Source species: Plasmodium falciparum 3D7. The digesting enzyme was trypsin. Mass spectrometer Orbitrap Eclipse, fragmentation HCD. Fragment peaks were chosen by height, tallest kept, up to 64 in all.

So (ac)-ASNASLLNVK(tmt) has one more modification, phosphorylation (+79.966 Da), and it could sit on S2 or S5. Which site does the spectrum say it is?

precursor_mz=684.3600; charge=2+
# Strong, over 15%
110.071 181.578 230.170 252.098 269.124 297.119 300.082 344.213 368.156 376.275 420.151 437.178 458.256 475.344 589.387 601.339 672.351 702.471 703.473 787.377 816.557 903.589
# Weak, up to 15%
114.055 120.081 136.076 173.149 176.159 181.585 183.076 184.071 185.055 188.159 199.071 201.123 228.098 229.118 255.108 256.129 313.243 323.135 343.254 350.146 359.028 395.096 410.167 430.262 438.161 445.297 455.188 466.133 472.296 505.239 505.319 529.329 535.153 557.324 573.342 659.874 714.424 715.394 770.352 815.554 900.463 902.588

Localized to S2: (ac)-AS(ph)NASLLNVK(tmt). Placement on S2 fits b3 at 395.096, b4 at 466.133 and y6 at 902.588; placement on S5 does not.

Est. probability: 0.99
Marked peaks:
376.275 y1
475.344 y2
589.387 y3
702.471 y4
815.554 y5
902.588 y6
114.055 b1
395.096 b3
466.133 b4
183.076 b2-H3PO4
297.119 b3-H3PO4
368.156 b4-H3PO4
455.188 b5-H3PO4
535.153 b5-H2O
230.170 intact tag